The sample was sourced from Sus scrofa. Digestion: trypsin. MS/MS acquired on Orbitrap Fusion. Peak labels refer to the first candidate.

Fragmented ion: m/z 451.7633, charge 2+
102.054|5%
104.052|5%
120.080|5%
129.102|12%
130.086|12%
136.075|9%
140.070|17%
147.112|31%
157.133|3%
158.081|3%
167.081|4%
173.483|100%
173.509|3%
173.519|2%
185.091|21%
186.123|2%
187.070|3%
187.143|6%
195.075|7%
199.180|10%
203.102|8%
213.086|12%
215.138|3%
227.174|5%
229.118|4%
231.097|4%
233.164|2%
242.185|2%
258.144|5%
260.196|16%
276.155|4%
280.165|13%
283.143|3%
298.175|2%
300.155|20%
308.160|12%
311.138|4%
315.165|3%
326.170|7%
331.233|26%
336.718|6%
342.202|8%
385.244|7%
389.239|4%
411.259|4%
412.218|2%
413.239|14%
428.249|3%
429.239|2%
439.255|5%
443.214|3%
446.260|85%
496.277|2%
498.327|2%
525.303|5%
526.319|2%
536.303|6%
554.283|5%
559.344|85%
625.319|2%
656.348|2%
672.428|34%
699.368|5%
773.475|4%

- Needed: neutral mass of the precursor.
  The expression (m/z − 1.00728) × 2 evaluates to 901.512 Da.

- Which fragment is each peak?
    147.112 y1
  260.196 y2
  331.233 y3
  446.260 y4
  559.344 y5
  672.428 y6
  336.718 y6++
  773.475 y7
  231.097 b2
  129.102 y1-H2O
  130.086 y1-NH3
  242.185 y2-H2O
  428.249 y4-H2O
  213.086 b2-H2O
  326.170 b3-H2O
  439.255 b4-H2O
  554.283 b5-H2O
  625.319 b6-H2O
  102.054 a1
  203.102 a2
  187.070 int. DA
  187.143 int. TL-CO
  199.180 int. LL-CO
  215.138 int. TL
  227.174 int. LL
  229.118 int. LD
  300.155 int. LDA
  342.202 int. LLD
  413.239 int. LLDA

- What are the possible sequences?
  ETLLDAIK [98%]

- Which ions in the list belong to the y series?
  y1, y2, y3, y4, y5, y6 and y7.

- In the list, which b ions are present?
  b2.

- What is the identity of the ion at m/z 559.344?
  mz=559.344; ion=y5; description=the last 5 residues (LDAIK), charge 1+